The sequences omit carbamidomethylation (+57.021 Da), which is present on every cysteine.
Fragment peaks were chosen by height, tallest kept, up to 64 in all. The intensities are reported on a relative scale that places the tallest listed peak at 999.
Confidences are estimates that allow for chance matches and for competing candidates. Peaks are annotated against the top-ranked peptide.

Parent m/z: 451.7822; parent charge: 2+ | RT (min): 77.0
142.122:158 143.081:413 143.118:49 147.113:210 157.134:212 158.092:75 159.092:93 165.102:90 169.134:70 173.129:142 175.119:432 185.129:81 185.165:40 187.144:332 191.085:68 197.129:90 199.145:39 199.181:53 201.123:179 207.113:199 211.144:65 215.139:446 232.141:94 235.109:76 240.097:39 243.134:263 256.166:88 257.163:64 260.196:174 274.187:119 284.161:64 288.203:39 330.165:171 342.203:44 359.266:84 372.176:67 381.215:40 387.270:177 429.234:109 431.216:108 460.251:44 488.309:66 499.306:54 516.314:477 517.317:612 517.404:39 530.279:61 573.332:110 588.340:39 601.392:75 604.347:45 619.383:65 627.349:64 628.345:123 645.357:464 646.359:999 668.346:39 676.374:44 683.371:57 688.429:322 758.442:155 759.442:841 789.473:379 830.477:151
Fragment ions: y1 = 147.113, a2 = 187.144, b2-H2O = 197.129, b2 = 215.139, y2 = 260.196, b3-H2O = 284.161, int. SLE = 330.165, int. LEV = 342.203, y3 = 359.266, int. SLEV = 429.234, int. TSLE = 431.216, y4 = 488.309, y5 = 601.392, y6 = 688.429, y7 = 789.473
ID: ITSLEVIK
How sure: 99%
Calculated mass: 901.5484 Da; Intensity explained: 25%; Neutral mass: 901.550 Da

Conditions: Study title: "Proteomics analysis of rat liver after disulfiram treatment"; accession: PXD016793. Sample organism: Rattus norvegicus. The sample: strain: Sprague-Dawley; material: liver; treatment: none (standard diet alone); dose: 0 mg/kg body weight; medium: standard diet; time: 12 weeks. Enzyme used for proteolysis: trypsin. Mass spectrometer: Q Exactive. Fragmentation method: HCD.